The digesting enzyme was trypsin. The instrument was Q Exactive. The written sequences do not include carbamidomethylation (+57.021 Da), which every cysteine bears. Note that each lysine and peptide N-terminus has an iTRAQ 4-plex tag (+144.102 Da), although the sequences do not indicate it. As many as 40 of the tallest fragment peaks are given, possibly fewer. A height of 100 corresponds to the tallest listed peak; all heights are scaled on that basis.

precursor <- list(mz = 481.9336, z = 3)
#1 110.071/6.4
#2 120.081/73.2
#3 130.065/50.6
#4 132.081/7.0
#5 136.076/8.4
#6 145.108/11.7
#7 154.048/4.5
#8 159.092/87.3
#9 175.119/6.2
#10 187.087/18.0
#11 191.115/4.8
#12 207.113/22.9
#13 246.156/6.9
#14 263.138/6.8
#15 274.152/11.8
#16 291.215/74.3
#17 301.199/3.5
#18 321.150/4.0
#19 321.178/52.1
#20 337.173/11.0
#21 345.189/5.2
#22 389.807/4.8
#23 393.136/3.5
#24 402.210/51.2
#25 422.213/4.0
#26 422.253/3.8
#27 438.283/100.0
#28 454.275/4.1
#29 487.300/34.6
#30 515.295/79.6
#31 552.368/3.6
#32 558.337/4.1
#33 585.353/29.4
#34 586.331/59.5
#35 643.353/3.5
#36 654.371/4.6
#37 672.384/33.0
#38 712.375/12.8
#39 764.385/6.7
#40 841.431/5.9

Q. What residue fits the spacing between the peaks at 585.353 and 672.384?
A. Observed 87.031, residue mass 87.032, matched to serine (S).

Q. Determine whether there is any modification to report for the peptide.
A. No, none to report.

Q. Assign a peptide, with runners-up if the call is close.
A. EAGLAWSFFK
Confidence in the match: very high

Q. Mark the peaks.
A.
- Imm-F, 120.08
- cleaved tag, 145.11
- Imm-W, 159.09
- a1, 246.16
- b1, 274.15
- y1, 291.22
- b2, 345.19
- b3, 402.21
- y2, 438.28
- a4, 487.30
- b4, 515.30
- a5, 558.34
- y3, 585.35
- b5, 586.33
- y4-H2O, 654.37
- y4, 672.38
- b7-H2O, 841.43

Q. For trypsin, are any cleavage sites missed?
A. No, none.

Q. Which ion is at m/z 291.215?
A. The peak at m/z 291.215 is y1: the last residue (K), charge 1+.

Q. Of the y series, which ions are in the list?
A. y1, y2, y3 and y4.

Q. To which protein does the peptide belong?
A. Man(5)GlcNAc(2)-PP-dolichol translocation protein RFT1 (Rft1, Q8C3B8), residues 239 to 248.